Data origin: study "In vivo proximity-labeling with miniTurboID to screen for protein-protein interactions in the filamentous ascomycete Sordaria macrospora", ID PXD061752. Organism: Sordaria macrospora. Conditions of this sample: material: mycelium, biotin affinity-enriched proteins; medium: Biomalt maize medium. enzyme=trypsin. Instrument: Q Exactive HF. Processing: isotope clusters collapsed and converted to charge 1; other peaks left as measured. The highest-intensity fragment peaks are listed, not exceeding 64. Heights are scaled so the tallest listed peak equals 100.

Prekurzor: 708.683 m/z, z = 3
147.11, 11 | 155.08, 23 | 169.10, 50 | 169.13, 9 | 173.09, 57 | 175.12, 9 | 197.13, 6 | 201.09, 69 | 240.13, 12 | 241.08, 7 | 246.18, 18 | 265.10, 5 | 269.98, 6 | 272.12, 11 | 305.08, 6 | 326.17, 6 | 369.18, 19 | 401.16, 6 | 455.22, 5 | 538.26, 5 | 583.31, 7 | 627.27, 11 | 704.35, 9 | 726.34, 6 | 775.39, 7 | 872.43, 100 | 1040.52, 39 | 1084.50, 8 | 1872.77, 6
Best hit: AEAEKPVEETPAPAAEEEVK, probability 90%
Modifications: none | Molecular formula: C91H146N22O36 | Calculated mass: 2123.0270 Da | Share of listed intensity explained: 82% | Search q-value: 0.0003 | Order not fixed by the main ion series: A1-E2, K5-T10, P11-A12, A15-E18
Marked peaks: 872.43 is y8, 201.09 is b2, 173.09 is a2, 169.10 is internal-PA, 1040.52 is y10, 369.18 is internal-PAAE, 246.18 is y2, 240.13 is internal-APA, 147.11 is y1, 272.12 is b3, 704.35 is y6, 169.13 is internal-PV-CO, 1084.50 is b10, 775.39 is y7, 197.13 is internal-PV, 326.17 is internal-PVE, 401.16 is b4